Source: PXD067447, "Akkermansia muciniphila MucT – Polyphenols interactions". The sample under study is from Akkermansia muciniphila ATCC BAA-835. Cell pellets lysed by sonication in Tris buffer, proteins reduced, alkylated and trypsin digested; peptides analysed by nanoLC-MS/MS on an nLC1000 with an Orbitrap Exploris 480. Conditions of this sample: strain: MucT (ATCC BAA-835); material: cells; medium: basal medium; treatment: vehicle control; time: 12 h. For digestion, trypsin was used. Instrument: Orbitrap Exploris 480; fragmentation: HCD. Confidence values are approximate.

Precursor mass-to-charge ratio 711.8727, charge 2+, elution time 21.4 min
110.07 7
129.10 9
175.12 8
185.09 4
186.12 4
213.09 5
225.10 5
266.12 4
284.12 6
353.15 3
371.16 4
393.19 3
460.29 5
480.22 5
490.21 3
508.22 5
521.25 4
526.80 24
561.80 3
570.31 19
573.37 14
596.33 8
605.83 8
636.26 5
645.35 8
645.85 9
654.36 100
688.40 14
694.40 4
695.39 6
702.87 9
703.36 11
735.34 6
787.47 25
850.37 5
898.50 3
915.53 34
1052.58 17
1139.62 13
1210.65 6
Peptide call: DPASHQVDIALTR, confident, 99%
Chemical formula: C60H99N19O21 | Calculated mass: 1421.7263 Da | Error: +3.2 ppm | Cleavages seen: 10 of 12 | Species: Akkermansia muciniphila | Measured neutral mass: 1421.731 Da | Cleavage: one end was not made by the enzyme
Fragment matches: 110.07 (imm(H)); 175.12 (y1); 185.09 (a2); 213.09 (b2); 225.10 (int SH); 266.12 (b3-H2O); 284.12 (b3); 353.15 (b4-H2O); 371.16 (b4); 393.19 (int PASH); 460.29 (y4); 480.22 (a5); 490.21 (b5-H2O); 508.22 (b5); 521.25 (int PASHQ); 526.80 (y9^2+); 561.80 (y10-NH3^2+); 570.31 (y10^2+); 573.37 (y5); 605.83 (y11^2+); 645.35 (y12-H2O^2+); 645.85 (y12-NH3^2+); 654.36 (y12^2+); 688.40 (y6); 702.87 (parent-H2O^2+); 703.36 (parent-NH3^2+); 735.34 (b7); 787.47 (y7); 850.37 (b8); 898.50 (y8-NH3); 915.53 (y8); 1052.58 (y9); 1139.62 (y10); 1210.65 (y11)